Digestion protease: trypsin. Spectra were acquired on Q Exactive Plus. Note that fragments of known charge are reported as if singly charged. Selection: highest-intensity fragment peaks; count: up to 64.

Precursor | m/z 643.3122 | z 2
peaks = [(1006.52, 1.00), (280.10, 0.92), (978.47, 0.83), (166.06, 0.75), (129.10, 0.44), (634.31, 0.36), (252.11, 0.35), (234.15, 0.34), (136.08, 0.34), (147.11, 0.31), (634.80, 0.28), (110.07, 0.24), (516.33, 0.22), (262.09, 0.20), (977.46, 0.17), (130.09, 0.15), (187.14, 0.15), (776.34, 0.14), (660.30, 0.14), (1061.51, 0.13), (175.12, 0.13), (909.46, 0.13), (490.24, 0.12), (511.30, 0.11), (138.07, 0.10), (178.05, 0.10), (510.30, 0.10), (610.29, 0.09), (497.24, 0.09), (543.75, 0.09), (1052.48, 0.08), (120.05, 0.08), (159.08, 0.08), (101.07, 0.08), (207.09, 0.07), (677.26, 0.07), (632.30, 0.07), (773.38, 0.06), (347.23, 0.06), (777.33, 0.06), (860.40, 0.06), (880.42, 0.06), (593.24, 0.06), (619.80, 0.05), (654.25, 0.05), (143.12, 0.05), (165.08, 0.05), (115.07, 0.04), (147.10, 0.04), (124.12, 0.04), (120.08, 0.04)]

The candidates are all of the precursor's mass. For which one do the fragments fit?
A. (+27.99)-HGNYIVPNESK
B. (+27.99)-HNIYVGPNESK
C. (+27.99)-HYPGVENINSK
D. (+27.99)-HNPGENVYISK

D; (+27.99)-HNPGENVYISK. Counting the matched b and y ions gives 4 for A, 6 for B, 4 for C and 11 for D.

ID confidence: probable, 90%
What each peak is:
- y1, 147.11
- y2, 234.15
- y3, 347.23
- y4, 510.30
- y8, 909.46
- y9, 1006.52
- b1, 166.06
- b2, 280.10
- b6, 677.26
- b7, 776.34
- b9, 1052.48
- y1-H2O, 129.10
- y1-NH3, 130.09
- b2-H2O, 262.09
- a1, 138.07
- a2, 252.11
- precursor-H2O^2, 634.31
- precursor-NH3^2, 634.80
- int(PGENV), 497.24
- int(PGENVY), 660.30
- imm. H, 110.07
- imm. Y, 136.08